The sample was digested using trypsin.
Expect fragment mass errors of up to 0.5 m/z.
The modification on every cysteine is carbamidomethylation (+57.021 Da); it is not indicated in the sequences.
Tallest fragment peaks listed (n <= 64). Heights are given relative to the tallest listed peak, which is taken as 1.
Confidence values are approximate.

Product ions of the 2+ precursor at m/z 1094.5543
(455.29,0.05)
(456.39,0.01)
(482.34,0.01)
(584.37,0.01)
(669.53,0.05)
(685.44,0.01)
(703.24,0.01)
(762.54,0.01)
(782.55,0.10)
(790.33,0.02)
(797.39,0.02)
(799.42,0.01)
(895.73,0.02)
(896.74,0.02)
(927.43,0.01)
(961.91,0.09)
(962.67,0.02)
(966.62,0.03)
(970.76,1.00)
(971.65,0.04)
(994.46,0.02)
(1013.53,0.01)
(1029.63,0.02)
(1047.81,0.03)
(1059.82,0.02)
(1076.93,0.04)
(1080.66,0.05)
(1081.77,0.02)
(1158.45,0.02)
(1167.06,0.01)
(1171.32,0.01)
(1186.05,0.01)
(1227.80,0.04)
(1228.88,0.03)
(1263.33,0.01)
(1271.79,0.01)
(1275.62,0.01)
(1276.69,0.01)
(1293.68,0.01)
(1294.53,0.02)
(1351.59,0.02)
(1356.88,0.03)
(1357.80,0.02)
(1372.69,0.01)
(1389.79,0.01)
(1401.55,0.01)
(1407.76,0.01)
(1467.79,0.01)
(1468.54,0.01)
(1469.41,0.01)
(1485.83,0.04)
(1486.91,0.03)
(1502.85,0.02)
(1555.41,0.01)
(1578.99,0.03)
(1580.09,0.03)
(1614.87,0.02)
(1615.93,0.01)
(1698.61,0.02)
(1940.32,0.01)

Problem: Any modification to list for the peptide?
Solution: Yep: a heavy SILAC label on K19.

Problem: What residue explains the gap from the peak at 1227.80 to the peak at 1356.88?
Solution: The gap is 129.08, which matches glutamate (E), residue mass 129.04.

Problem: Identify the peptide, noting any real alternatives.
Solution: TFPNNEEEFNAILTLSVNK[Label:13C(6)15N(2)]
Conf.: 0.99

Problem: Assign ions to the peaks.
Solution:
y4	455.29
y4 isotope	456.39
y6	669.53
y7	782.55
y8	895.73
y8 isotope	896.74
y17-H2O++ or y17-NH3++	961.91
y9	966.62
y17++	970.76
y10	1080.66
y10 isotope	1081.77
y11	1227.80
y11 isotope	1228.88
y12	1356.88
y12 isotope	1357.80
y13	1485.83
y13 isotope	1486.91
y14	1614.87
y14 isotope	1615.93

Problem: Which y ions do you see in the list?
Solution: y4, y6, y7, y8, y9, y10, y11, y12, y13, y14 and y17.

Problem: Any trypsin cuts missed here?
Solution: None were missed.

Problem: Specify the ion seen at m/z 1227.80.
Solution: The signal at m/z 1227.80 is annotated y11: the last 11 residues (FNAILTLSVNK), charge 1+.